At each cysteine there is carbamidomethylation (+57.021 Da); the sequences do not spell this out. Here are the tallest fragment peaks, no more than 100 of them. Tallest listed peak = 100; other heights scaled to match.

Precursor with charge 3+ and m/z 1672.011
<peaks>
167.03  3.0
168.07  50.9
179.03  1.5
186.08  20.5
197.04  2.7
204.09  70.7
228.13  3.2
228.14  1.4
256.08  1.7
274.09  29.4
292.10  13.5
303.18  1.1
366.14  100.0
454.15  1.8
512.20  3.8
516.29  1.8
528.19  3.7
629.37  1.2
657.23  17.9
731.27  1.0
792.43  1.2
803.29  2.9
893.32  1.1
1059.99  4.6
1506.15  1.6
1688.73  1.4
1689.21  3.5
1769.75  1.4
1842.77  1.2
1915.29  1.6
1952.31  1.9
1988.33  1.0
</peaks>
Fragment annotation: nothing assigned
Peptide call: no confident match

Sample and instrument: The sample: material: serum. Protease for the digest: trypsin. Fragmented by HCD.